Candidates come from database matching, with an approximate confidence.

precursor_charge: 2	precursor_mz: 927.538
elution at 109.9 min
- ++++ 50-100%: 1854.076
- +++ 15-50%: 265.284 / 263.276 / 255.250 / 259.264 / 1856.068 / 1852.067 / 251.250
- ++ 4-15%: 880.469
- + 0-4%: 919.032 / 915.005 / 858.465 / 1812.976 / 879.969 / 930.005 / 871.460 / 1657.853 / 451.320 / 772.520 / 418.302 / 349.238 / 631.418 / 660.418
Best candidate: (tmtpro)-LLQLSC(cam)NGNVK(tmtpro)
Confidence in the match: 0.90
Mods: a TMTpro tag on the N-terminus, carbamidomethylation on C6 and a TMTpro tag on K11
Share of listed intensity explained: 39%
Bonds covered: 3 of 10
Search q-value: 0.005
Observed mass: 1853.061 Da
Peak identities: p = 1854.076 | p-NH3++ = 919.032 | y1 = 451.320 | b4 = 772.520 | b1 = 418.302

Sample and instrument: Source species: Cricetulus griseus. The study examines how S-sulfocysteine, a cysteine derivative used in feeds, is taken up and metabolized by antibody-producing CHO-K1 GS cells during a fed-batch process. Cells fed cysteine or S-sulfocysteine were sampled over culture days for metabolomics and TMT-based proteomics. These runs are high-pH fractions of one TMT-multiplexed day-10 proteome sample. Enzymatic digestion was performed using trypsin. MS/MS acquired on timsTOF Pro.